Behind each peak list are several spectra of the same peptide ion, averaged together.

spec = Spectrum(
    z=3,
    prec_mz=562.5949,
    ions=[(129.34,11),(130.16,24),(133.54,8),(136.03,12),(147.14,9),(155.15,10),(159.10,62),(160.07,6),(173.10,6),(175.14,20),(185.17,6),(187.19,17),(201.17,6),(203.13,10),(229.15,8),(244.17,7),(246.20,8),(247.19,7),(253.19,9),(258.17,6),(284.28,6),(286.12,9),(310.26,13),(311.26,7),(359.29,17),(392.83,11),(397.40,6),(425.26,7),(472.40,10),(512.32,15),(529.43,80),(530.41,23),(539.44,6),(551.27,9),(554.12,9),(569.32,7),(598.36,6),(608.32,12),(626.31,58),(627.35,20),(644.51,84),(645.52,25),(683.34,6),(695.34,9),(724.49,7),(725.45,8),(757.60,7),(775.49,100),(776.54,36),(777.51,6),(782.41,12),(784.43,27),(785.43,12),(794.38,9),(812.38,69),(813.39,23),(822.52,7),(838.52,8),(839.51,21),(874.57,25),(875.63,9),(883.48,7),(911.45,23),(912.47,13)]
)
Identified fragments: y1 175.14, y2 246.20, y3 359.29, y4 472.40, y5 529.43, y6 644.51, y7 775.49, y8 874.57, b2 253.19, b3 310.26, b5 512.32, b6 569.32, b7 626.31, b8 812.38, b9 911.45, y2-NH3 229.15, b6-H2O 551.27, b8-H2O 794.38, immonium W 159.10, y5 13C 530.41, b7 13C 627.35, y7 13C 776.54, b8 13C 813.39, y8 13C 875.63, b9 13C 912.47
Suggested sequence: HDGSDGGWVMDGLIAR (0.99)
Molecular formula: C71H108N22O24S; Theoretical neutral mass: 1684.7628 Da; Share of listed intensity explained: 66%; Order not shown by the fragments: H1-D2, S4-D5

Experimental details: Organism(s): Zea mays. Tandem mass spectra were obtained by HCD. Fragments were measured at unit resolution, so match them within 0.5 m/z.